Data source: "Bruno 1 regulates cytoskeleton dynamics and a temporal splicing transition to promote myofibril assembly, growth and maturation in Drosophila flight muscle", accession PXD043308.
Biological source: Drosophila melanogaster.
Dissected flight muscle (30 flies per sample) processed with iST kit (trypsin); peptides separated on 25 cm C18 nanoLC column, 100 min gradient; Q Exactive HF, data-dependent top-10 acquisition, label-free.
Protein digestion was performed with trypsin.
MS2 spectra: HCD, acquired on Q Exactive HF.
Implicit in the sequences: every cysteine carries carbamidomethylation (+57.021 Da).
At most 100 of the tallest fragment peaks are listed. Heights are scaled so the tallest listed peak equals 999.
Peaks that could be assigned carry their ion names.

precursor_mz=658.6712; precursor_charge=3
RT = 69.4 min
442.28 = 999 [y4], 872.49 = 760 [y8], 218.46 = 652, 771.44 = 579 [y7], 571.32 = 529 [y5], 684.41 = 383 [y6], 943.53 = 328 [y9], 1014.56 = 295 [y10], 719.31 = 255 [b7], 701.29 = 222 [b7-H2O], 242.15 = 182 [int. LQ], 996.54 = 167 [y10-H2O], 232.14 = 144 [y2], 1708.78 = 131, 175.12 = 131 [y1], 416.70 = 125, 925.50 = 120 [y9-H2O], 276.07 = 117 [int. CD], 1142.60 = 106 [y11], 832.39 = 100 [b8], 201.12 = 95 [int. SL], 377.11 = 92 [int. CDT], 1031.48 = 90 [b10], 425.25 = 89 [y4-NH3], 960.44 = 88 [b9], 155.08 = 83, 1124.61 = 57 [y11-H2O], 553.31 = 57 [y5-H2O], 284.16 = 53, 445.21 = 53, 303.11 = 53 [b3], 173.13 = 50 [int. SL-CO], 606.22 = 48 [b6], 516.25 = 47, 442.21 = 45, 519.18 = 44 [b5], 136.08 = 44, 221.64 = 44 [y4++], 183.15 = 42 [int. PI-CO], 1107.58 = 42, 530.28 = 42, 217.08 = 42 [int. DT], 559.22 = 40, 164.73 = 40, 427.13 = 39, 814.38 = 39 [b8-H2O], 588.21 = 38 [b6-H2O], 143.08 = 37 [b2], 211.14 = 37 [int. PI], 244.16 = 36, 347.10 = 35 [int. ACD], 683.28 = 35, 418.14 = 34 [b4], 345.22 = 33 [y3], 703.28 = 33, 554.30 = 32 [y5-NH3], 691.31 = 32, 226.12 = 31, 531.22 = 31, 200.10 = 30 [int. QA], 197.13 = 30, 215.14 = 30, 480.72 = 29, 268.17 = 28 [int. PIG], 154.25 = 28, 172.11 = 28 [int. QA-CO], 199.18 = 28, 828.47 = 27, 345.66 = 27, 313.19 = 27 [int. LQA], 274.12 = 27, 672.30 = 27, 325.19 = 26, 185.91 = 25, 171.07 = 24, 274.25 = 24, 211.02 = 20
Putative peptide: AACDTSLLQAATSLEPIGR, probability 0.99
Molecular formula: C82H140N24O30S
Theoretical neutral mass: 1972.9888 Da
Mass error: +1.5 ppm
Intensity explained: 77%
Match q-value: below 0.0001
From protein: Guanine nucleotide-binding protein subunit beta-1 (Gbeta13F, P26308)
Residues whose order the peaks leave open: none